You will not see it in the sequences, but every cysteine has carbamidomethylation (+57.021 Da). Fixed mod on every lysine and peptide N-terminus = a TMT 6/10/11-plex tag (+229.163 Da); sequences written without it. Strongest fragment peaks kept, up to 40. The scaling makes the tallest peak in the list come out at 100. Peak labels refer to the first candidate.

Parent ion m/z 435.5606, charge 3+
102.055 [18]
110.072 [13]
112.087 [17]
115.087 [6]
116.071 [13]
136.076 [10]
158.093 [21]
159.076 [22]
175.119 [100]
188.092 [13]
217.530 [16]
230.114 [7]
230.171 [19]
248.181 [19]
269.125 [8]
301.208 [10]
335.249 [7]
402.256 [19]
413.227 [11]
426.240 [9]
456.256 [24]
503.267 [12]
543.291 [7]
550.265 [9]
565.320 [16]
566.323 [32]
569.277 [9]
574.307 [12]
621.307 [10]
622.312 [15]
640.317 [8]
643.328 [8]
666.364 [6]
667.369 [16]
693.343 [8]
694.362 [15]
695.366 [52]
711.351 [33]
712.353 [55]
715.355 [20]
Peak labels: {"y1": 175.119, "y4": 456.256, "y5": 543.291, "b1": 301.208, "b3": 503.267, "b4": 574.307, "y1-NH3": 158.093, "b5-H2O": 643.328, "Imm-R-NH3": 112.087, "cleaved tag": 230.171}
Interpretation: ADSASTSPSPR
Probability correct: 0.99
Calculated mass: 1303.6571 Da; Share of listed intensity explained: 32%; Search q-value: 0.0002; Neutral mass: 1303.660 Da

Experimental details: The biological material was derived from Rattus norvegicus. Sample conditions: material: adenohypophysis; multiplexed conditions: negative control and GnRH (gonadorelin) treated. The protease here was trypsin. The spectra come from Q Exactive HF, and fragmentation was by HCD.